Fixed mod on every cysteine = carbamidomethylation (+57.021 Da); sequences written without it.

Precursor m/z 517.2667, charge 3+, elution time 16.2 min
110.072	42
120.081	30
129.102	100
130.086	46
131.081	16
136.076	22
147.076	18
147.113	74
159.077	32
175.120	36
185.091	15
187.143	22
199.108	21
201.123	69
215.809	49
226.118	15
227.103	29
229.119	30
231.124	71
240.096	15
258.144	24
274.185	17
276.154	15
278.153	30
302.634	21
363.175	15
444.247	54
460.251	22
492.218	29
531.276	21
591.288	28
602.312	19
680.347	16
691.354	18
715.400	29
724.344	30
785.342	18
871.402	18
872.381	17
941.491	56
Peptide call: VEDKHPELASPAEK
Reliability: 99%
Other contenders: none close
PTMs: none; Bonds covered: 8 of 13; Measured neutral mass: 1548.778 Da
Annotated peaks:
110.072	42 [Imm-H]
120.081	30 [none]
129.102	100 [y1-H2O]
130.086	46 [y1-NH3]
131.081	16 [internal AS-CO]
136.076	22 [none]
147.076	18 [none]
147.113	74 [y1]
159.077	32 [internal AS]
175.120	36 [none]
185.091	15 [internal SP]
187.143	22 [none]
199.108	21 [internal PE-CO]
201.123	69 [a2]
215.809	49 [none]
226.118	15 [none]
227.103	29 [internal PE]
229.119	30 [b2]
231.124	71 [none]
240.096	15 [none]
258.144	24 [y2-H2O]
274.185	17 [none]
276.154	15 [y2]
278.153	30 [none]
302.634	21 [none]
363.175	15 [none]
444.247	54 [y4]
460.251	22 [none]
492.218	29 [none]
531.276	21 [y5]
591.288	28 [b5-H2O]
602.312	19 [y6]
680.347	16 [none]
691.354	18 [none]
715.400	29 [y7]
724.344	30 [none]
785.342	18 [none]
871.402	18 [none]
872.381	17 [none]
941.491	56 [y9]

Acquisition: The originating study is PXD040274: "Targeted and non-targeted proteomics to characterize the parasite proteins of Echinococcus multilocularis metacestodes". Taxonomy: Echinococcus multilocularis. Recorded for this sample: material: metacestode vesicle tissue; method: nanoLC C18, Q Exactive, data-dependent label-free. Enzyme: trypsin. The method of fragmentation was HCD.